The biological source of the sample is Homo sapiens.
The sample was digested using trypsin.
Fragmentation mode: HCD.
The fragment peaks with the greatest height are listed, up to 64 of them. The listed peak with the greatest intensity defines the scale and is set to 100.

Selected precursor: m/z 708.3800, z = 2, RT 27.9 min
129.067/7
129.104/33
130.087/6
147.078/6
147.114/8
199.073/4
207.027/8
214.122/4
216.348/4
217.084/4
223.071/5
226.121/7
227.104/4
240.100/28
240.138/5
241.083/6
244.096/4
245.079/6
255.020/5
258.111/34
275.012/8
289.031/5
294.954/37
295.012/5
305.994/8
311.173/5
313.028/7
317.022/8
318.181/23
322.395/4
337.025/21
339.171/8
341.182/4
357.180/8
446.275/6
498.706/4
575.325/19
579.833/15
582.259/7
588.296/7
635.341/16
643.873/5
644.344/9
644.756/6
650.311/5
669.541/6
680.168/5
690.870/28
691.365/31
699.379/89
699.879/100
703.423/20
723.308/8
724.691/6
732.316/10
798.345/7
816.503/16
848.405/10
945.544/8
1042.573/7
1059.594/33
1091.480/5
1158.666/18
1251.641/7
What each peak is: 147.114 is y1 +K | 318.181 is y3 +GN | 446.275 is y4 +K | 575.325 is y5 +E | 703.423 is y6 +K | 816.503 is y7 +L | 945.544 is y8 +E | 1059.594 is y9 +N | 1158.666 is y10 +V | 579.833 is y10^2+ | 643.873 is y11^2+ +Q | 258.111 is b2 +EQ | 357.180 is b3 +V | 129.104 is y1-H2O | 130.087 is y1-NH3 | 1042.573 is y9-NH3 | 635.341 is y11-NH3^2+ | 240.100 is b2-H2O | 241.083 is b2-NH3 | 339.171 is b3-H2O | 582.259 is b5-H2O | 1251.641 is b11-H2O | 699.379 is precursor-H2O^2+ | 699.879 is precursor-NH3^2+ | 214.122 is int VN | 244.096 is int NE
Rank 1: EQVNELKEKGNK
Confidence in the match: 90%
Intensity explained: 62%
Cleavages seen: 10 of 11
Source protein: Stress-induced-phosphoprotein 1 (STIP1, P31948)
Residues: 2-13
Species: Homo sapiens